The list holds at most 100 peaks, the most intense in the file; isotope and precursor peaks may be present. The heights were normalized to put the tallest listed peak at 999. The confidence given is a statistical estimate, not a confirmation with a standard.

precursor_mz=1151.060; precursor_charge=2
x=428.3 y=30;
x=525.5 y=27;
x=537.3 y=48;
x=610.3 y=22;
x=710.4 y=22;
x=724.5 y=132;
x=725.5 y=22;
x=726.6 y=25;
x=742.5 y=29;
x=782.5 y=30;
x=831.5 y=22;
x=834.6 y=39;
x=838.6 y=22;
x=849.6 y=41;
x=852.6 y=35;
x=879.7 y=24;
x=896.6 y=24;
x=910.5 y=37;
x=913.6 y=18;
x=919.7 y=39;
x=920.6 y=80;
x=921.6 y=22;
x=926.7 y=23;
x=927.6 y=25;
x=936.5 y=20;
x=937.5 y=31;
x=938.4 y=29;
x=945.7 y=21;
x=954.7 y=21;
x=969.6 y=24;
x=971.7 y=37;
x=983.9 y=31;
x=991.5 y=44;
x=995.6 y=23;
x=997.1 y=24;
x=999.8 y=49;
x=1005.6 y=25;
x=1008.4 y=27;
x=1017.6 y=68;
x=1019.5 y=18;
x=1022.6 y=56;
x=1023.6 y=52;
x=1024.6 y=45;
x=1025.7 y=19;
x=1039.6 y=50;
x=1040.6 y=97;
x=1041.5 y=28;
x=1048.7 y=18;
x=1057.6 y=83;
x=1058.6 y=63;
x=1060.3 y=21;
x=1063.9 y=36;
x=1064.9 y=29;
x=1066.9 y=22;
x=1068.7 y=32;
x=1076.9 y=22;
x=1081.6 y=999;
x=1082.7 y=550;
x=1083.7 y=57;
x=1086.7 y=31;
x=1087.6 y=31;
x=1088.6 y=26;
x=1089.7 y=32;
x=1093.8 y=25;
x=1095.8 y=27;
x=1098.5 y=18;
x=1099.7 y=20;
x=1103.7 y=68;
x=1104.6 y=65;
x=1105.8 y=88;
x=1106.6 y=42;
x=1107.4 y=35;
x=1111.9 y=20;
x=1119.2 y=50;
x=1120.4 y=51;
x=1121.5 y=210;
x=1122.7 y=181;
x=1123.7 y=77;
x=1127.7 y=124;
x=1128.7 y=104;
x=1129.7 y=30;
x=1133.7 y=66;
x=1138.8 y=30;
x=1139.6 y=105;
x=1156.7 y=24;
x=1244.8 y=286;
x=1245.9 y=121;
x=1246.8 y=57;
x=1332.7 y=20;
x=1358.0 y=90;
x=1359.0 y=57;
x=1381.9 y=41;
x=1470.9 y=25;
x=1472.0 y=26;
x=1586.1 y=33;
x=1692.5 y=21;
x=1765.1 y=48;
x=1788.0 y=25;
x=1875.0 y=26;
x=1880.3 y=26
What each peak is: 537.3 -> y4+ | 849.6 -> y7+ +QAI | 920.6 -> y8+ +A | 991.5 -> y9+ +A | 1048.7 -> y10+ +G | 1244.8 -> y12+ +VP | 1358.0 -> y13+ +L | 1470.9 -> y14+ +L | 428.3 -> b4+ | 1057.6 -> b10+ | 1156.7 -> b11+ +V | 1381.9 -> b14+ +PGA | 1765.1 -> b18+ | 1127.7 -> y11-H2O+ | 927.6 -> b9-NH3+ | 1039.6 -> b10-H2O+ | 1040.6 -> b10-NH3+ | 1138.8 -> b11-H2O+ | 1139.6 -> b11-NH3+ | 921.6 -> y8+ M+1 | 1041.5 -> b10-NH3+ M+1 | 1128.7 -> y11-H2O+ M+1 | 1245.9 -> y12+ M+1 | 1359.0 -> y13+ M+1 | 1472.0 -> y14+ M+1
Putative IDs:
1) ANQNSSNDLLVPGAAQAIDQM[Oxidation]K [very strong, 99%]
Modified residues: oxidation on M21
Share of listed intensity explained: 27%
Cleavages seen: 10 of 21
From protein: Small, acid-soluble spore protein B (sspB, P04832)
Location: 2-23
Organism: Bacillus subtilis
Order not fixed by the main ion series: A1-N4, S5-D8, Q16-I18, D19-K22

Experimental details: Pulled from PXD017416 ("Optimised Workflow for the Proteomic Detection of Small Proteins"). The origin of the sample is Bacillus subtilis subsp. subtilis str. 168. Proteolytic enzyme: trypsin. MS/MS fragmentation: CID. Fragment tolerance: 0.5 m/z.